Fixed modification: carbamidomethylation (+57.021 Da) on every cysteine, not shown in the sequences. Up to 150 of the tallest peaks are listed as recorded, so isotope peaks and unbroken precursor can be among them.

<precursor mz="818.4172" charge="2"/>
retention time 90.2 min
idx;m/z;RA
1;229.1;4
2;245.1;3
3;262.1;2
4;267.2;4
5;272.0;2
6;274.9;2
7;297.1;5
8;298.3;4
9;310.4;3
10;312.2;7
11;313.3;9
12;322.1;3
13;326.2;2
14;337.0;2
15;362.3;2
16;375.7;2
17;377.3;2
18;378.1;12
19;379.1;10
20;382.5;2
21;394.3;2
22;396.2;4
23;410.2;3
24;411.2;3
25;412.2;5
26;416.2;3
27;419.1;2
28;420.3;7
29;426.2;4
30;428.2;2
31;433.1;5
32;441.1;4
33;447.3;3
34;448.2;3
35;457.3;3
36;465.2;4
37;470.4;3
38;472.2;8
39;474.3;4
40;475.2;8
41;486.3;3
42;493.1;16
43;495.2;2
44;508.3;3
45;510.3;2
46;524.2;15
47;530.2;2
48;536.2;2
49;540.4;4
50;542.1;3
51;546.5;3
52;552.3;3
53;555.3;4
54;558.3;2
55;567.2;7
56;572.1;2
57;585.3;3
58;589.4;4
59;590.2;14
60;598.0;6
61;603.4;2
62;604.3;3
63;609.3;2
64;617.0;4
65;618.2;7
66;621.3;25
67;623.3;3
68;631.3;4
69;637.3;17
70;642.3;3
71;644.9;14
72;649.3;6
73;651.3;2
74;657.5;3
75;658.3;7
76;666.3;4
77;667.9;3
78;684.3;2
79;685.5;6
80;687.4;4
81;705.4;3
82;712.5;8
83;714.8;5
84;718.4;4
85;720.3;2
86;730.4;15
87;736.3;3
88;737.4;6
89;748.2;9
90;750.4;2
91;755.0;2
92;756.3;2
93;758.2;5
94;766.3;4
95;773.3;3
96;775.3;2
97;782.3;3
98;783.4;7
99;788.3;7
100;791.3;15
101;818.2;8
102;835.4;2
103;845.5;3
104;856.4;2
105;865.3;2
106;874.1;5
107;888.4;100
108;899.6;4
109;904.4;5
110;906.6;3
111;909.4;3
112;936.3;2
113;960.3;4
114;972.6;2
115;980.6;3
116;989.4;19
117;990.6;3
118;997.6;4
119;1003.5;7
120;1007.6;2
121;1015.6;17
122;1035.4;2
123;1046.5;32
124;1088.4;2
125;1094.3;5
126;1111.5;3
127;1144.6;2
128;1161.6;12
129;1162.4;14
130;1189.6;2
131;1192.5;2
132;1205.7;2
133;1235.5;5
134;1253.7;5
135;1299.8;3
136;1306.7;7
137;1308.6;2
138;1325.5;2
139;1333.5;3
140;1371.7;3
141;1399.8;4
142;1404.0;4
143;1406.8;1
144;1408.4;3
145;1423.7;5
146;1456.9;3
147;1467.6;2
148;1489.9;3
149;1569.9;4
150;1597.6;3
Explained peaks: y5 621.3; y6 720.3; y7 791.3; y8 888.4; y9 989.4; y10 1046.5; y10++ 524.2; y11 1161.6; y13 1423.7; b3 312.2; b4 475.2; b5 590.2; b7 748.2; b8 845.5; b10 1015.6; y2-NH3 229.1; b4-H2O 457.3; b7-H2O 730.4; b11-H2O 1111.5; a4 447.3; y9 isotope 990.6
Call: VIVYDGTPAVNCTAR [0.99]
Molecular formula: C70H114N20O23S; Calculated monoisotopic mass: 1634.8086 Da; Share of listed intensity explained: 38%; Bonds covered: 9 of 14; Residues the ladder does not order: V1-I2, N11-R15

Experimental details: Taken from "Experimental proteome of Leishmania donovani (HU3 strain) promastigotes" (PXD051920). Sample origin: Leishmania donovani. Deep proteome profiling of Leishmania donovani HU3 promastigotes used for proteogenomic re-annotation of the genome, including new protein-coding genes, N-terminal extensions and post-translational modifications. A single cultured sample was digested by different procedures (S-Trap or in-gel, trypsin or chymotrypsin) and analysed by LC-MS/MS; there are no experimental groups. Conditions of this sample: strain: HU3; material: promastigote cells; time: mid-logarithmic growth phase; medium: RPMI with 10% fetal bovine serum and hemin. Digestion was done with trypsin. Tandem mass spectra were obtained on LTQ Orbitrap Velos. Fragment tolerance: 0.5 m/z.